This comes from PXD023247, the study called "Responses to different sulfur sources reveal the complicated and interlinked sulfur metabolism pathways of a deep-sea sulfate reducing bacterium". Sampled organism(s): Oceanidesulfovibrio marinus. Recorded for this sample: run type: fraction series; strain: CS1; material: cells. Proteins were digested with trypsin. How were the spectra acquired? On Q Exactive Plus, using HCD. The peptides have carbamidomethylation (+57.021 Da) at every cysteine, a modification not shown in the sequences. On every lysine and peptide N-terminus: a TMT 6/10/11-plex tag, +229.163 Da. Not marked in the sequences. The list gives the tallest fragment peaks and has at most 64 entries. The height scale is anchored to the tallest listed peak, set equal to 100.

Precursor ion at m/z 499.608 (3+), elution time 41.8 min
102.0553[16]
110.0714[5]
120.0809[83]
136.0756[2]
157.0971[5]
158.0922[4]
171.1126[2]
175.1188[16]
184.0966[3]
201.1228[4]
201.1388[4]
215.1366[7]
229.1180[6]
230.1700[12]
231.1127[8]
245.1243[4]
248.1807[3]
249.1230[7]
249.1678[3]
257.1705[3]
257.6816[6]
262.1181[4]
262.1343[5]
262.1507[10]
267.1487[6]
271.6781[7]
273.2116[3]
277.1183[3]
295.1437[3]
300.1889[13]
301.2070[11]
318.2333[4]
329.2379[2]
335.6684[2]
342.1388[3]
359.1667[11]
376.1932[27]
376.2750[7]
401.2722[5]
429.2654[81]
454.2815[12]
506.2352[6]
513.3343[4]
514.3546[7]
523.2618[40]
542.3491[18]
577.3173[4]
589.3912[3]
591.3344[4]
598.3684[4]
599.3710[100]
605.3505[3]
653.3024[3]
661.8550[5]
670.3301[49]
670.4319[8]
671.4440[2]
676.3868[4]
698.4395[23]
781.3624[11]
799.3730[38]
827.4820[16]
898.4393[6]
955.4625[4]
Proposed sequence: AQIGVEFFNSR
Reliability: high
Modified residues: only the fixed ones
Elemental formula: C65[13C]4H106N17[15N]O19
Bond coverage: 10 of 10
Protein match: DNA gyrase subunit B (gyrB, A0A6P1ZNB8)
Position in protein: 665-675
Organism: Oceanidesulfovibrio marinus
Neutral mass: 1495.802 Da
Residues the ladder does not order: none
Fragment annotation:
- b4, 599.3710
- Imm-F, 120.0809
- b2, 429.2654
- y5, 670.3301
- y4, 523.2618
- y6, 799.3730
- y3, 376.1932
- b5, 698.4395
- b3, 542.3491
- Imm-E, 102.0553
- y1, 175.1188
- b6, 827.4820
- whole tag, 230.1700
- y3-NH3, 359.1667
- b1, 301.2070
- y6-H2O, 781.3624
- y2, 262.1507
- a3, 514.3546
- internal EF-CO, 249.1230
- y7, 898.4393
- y4-NH3, 506.2352
- internal VE, 229.1180
- internal FF-CO, 267.1487
- internal GV, 157.0971
- a2, 401.2722
- y4^2, 262.1343
- internal VE-CO, 201.1228
- y1-NH3, 158.0922
- y2-NH3, 245.1243
- y8, 955.4625
- internal FN, 262.1181
- internal FF, 295.1437
- a1, 273.2116
- y5-NH3, 653.3024
- internal EF, 277.1183
- internal IG, 171.1126
- y5^2, 335.6684